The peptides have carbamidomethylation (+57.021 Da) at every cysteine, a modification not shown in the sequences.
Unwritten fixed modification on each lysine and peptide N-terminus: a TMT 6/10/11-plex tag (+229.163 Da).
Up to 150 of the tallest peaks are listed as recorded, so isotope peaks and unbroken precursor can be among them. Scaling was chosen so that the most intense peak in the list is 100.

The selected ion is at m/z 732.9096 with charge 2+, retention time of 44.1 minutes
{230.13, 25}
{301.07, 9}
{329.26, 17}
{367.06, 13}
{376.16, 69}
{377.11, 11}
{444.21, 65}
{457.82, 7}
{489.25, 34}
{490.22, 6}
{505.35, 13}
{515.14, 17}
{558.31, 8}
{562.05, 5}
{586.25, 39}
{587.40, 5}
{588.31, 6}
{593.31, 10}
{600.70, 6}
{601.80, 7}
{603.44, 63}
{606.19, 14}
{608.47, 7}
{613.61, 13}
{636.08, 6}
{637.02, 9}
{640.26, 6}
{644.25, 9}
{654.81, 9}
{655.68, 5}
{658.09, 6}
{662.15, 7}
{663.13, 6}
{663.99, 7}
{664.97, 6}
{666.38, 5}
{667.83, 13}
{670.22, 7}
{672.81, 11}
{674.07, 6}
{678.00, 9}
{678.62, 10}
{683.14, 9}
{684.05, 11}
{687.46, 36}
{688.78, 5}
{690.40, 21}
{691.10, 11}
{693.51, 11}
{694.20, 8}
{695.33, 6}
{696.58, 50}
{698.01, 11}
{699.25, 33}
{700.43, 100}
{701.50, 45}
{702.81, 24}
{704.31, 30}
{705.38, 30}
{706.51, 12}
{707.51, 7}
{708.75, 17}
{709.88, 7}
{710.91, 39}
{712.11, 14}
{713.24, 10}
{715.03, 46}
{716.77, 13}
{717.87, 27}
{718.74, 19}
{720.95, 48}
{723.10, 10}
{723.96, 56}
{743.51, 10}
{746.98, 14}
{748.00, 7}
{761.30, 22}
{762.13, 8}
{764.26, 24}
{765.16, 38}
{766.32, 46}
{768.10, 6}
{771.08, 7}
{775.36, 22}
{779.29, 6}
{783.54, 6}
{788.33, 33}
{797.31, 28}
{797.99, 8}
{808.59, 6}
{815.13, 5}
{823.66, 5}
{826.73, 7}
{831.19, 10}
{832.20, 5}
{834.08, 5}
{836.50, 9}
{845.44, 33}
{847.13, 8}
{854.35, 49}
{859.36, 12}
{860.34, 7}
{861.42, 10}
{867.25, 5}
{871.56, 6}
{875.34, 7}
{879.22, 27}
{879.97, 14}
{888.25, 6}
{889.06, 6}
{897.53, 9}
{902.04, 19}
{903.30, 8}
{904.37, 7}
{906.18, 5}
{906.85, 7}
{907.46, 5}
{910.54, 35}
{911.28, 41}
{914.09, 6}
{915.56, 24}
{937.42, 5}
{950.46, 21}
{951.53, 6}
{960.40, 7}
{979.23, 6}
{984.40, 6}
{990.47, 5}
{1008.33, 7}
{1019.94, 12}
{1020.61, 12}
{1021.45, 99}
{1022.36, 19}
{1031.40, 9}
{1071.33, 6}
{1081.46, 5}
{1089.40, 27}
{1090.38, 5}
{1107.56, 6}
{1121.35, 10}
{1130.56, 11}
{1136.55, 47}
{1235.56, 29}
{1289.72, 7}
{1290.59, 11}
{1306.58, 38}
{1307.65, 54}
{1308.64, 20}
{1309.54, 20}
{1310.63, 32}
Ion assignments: 376.16 [y1], 505.35 [y2], 606.19 [y3], 766.32 [y4], 950.46 [y6], 1021.45 [y7], 1136.55 [y8], 329.26 [b1], 444.21 [b2], 515.14 [b3], 586.25 [b4], 699.25 [b5], 859.36 [b6], 960.40 [b7], 1089.40 [b8], 588.31 [y3-18], 861.42 [y5-18], 301.07 [a1], 723.96 [prec-18(2+)], 377.11 [y1+i], 587.40 [b4+i], 860.34 [b6+i], 951.53 [y6+i], 1022.36 [y7+i], 1090.38 [b8+i]
Putative peptide: VDAALCTEK
Confidence: 0.99
Modified residues: only the fixed ones
Calculated mass: 1463.8060 Da
Precursor mass error: -0.9 ppm
Intensity explained: 25%
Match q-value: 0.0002
Order not shown by the fragments: none

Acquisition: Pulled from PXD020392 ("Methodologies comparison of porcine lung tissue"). Sample organism: Sus scrofa domesticus. Experimental condition: material: lung tissue; tmt mix: control and hydrogen sulfide inhalation lung samples; fraction: fraction 4. Enzymatic digestion was performed using trypsin. MS instrument: Orbitrap Fusion Lumos | fragmentation: CID. Low-resolution MS/MS; allow 0.5 m/z on fragment masses.